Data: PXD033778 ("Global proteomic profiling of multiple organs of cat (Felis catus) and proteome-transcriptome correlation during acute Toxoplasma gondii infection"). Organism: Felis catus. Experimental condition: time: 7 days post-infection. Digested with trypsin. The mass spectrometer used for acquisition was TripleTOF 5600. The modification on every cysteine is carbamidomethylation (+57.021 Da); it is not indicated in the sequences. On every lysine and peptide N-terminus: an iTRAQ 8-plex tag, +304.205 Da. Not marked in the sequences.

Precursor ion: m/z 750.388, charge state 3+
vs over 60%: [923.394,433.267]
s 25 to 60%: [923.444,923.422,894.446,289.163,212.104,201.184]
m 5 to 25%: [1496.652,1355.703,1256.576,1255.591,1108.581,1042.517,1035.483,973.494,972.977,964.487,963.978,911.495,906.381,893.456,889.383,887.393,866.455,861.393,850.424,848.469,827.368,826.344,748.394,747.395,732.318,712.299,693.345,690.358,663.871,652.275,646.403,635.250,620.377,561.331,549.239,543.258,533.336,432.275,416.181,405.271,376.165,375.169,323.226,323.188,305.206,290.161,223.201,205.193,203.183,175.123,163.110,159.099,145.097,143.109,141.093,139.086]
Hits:
#1 QQEGFKPNYMENR [high]
PTMs: only the fixed ones
Molecular formula: C84[13C]14H153N27[15N]2O29S
Bond coverage: 10 of 12
Protein match: Paraspeckle component 1 (PSPC1, A0ABI7ZN31)
Taxon: Felis catus
Neutral mass: 2248.142 Da
Marked peaks: 289.163 y2; 549.239 y4; 712.299 y5; 826.344 y6; 923.394 y7; 1355.703 y8; 433.267 b1; 561.331 b2; 690.358 b3; 747.395 b4; 894.446 b5; 663.871 b6^2; 906.381 y7-NH3; 405.271 a1; 533.336 a2; 866.455 a5